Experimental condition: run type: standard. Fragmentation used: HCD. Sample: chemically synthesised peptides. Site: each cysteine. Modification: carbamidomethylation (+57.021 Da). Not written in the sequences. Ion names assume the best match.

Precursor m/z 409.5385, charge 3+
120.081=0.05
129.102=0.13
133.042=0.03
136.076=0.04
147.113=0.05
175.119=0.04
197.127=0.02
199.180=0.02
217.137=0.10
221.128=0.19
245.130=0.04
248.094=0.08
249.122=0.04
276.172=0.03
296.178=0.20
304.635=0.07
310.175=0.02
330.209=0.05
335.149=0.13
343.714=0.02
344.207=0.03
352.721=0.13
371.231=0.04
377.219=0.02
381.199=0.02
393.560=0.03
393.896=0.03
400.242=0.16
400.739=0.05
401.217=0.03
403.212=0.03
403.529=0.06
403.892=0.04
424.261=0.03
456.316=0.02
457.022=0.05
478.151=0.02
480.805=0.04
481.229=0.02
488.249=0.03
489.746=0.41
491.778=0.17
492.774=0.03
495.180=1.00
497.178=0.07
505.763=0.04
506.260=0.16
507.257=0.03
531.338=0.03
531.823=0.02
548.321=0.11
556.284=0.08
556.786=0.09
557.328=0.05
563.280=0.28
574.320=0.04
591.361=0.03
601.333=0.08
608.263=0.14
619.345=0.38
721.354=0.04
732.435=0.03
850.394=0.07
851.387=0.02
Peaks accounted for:
175.119	y1+
335.149	y2+
495.180	y3+
248.094	y3++
608.263	y4+
304.635	y4++
721.354	y5+
850.394	y6+
489.746	y7++
563.280	y8++
249.122	b2+
377.219	b3+
506.260	b4+
619.345	b5+
310.175	b5++
732.435	b6+
478.151	y3-NH3+
481.229	y7-NH3++
488.249	b4-H2O+
601.333	b5-H2O+
221.128	a2+
276.172	internal FK
371.231	internal KEI
120.081	imm(F)
133.042	imm(C(cam))
Ranked matches:
1. TFKEIICCR (99%)
PTMs: only the fixed ones
Theoretical neutral mass: 1225.5947 Da
Error: -0.9 ppm
Share of listed intensity explained: 60%
Precursor neutral mass: 1225.594 Da